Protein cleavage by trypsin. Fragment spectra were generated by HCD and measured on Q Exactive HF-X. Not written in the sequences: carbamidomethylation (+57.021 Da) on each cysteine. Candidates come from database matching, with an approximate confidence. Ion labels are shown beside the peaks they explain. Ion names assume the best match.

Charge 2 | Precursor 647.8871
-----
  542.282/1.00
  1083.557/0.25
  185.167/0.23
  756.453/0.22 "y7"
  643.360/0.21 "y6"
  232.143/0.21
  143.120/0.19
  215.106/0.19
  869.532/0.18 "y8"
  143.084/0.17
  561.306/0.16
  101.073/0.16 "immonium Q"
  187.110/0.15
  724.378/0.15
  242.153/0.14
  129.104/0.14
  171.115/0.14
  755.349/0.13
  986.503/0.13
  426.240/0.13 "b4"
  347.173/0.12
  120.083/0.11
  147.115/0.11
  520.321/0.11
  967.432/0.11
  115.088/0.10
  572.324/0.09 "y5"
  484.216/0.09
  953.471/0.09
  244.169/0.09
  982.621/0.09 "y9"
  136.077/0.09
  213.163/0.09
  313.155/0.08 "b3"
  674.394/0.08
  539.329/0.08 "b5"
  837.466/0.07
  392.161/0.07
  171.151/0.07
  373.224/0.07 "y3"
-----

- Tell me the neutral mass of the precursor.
  Applying (m/z − 1.00728) × 2 yields 1293.760 Da.

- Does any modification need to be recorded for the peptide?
  Nope.

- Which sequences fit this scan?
  SPQLLIAAQPTR
Assignment confidence: high

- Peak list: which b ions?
  b3, b4 and b5.